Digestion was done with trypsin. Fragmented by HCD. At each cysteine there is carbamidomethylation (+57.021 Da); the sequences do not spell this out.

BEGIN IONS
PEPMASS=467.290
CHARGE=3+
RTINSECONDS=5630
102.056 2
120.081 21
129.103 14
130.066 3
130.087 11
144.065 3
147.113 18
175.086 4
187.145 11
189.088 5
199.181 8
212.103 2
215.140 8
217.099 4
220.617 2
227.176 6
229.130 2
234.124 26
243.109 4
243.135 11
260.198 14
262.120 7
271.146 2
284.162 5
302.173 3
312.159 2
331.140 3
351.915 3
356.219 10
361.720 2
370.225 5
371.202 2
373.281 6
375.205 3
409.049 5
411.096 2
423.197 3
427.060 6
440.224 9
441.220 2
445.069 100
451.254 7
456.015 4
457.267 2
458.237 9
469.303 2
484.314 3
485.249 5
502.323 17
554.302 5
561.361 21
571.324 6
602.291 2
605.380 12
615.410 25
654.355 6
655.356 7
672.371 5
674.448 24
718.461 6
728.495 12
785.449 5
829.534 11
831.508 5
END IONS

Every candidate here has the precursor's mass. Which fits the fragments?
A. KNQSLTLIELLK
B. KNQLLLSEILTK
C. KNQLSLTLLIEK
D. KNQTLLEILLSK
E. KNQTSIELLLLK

The answer is A, KNQSLTLIELLK. Matches among the b and y ions: 13 for A, 2 for B, 7 for C, 2 for D and 7 for E.

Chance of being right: 99%
Labelled peaks: Imm-E (102.056), y_1-H2O (129.103), y_1-NH3 (130.087), y_1 (147.113), y_3 2+ (187.145), b_4-H2O 2+ (220.617), y_2 (260.198), int(SLT-H2O) (284.162), int(SLT) (302.173), int(LIE) (356.219), b_3 (371.202), y_3 (373.281), b_4-H2O (440.224), int(TLIE) (457.267), b_4 (458.237), int(LIEL) (469.303), y_4-H2O (484.314), y_4 (502.323), b_5-NH3 (554.302), b_5 (571.324), y_5 (615.410), b_6-H2O (654.355), b_6 (672.371), y_6 (728.495), b_7 (785.449), y_7 (829.534)